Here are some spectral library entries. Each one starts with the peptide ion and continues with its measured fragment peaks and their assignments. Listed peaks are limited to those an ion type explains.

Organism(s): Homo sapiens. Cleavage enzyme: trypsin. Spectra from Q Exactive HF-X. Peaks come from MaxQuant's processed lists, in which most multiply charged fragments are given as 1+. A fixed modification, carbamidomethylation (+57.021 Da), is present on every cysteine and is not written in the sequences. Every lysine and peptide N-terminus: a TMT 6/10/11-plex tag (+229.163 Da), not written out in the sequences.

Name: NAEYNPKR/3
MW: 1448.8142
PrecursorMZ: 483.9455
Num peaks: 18
102.055 48 imm E
112.087 120 imm R-NH3
136.076 999 imm Y
158.093 54 y_1-NH3
175.120 720 y_1
230.171 813 whole tag
306.706 68 y_3-NH3^2
315.218 80 y_3^2
344.214 84 b_1
415.252 126 b_2
516.298 79 a_3
544.294 387 b_3
553.813 49 y_7^2
612.406 138 y_3-NH3
707.358 123 b_4
821.401 140 b_5
906.538 184 y_5
1449.823 717 precursor
Estimated confidence: almost certain, 99%